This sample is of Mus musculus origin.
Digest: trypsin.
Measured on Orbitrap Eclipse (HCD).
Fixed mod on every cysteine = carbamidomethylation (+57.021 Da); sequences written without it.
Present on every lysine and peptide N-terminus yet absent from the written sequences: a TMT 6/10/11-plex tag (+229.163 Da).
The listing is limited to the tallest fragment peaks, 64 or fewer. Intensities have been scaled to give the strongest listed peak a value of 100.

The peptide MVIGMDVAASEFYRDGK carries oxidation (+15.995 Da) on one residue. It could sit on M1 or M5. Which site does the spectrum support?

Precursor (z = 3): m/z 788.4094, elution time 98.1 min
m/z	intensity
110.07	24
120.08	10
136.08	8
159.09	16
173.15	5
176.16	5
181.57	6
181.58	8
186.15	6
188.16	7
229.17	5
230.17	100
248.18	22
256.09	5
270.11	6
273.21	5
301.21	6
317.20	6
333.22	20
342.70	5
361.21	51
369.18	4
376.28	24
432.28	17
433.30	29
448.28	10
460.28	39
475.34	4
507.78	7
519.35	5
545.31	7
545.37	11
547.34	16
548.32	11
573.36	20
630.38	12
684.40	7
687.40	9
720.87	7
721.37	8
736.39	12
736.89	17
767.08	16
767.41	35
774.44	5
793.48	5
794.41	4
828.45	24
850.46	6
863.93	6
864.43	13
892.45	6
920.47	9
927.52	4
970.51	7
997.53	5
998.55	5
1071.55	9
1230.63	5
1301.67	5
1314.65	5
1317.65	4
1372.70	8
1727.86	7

The modification is assigned to M5: MVIGM(+15.99)DVAASEFYRDGK. The fragment evidence, b1 at 361.21, b2 at 460.28 and b3 at 573.36, agrees with M5 but not with M1.

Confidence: 0.99
What each peak is:
- 120.08: F immonium
- 136.08: Y immonium
- 230.17: tag ion
- 333.22: a1
- 361.21: b1
- 376.28: y1
- 432.28: a2
- 433.30: y2
- 460.28: b2
- 507.78: y6²⁺
- 545.37: a3
- 548.32: y3
- 573.36: b3
- 630.38: b4
- 687.40: y4-NH3
- 736.39: y11²⁺
- 736.89: y11²⁺+i
- 767.08: precursor-CH4SO³⁺
- 767.41: precursor-CH4SO³⁺+i
- 828.45: b6-CH4SO
- 850.46: y5-NH3
- 892.45: b6
- 927.52: b7-CH4SO
- 997.53: y6-NH3
- 1230.63: y8
- 1301.67: y9
- 1372.70: y10